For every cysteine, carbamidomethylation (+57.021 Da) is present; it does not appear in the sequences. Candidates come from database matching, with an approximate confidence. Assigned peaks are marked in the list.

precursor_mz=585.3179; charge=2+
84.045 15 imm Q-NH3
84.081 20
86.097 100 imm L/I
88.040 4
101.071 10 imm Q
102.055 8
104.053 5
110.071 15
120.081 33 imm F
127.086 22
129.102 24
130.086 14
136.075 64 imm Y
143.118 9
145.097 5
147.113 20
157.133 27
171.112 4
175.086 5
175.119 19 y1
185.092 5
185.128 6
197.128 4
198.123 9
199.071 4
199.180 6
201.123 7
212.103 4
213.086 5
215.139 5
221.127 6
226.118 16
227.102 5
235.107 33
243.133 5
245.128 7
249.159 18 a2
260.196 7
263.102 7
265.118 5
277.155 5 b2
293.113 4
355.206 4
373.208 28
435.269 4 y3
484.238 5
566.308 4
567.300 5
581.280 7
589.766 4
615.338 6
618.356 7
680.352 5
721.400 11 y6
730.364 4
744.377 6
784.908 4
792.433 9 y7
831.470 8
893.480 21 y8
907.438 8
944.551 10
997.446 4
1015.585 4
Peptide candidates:
1) LYTASQAFLR (prob. 0.75)
Measured neutral mass: 1168.621 Da

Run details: Species: Mus musculus. Recorded for this sample: genotype: wild type. The digest was prepared with trypsin. Precursors were fragmented using HCD; instrument: Q Exactive Plus.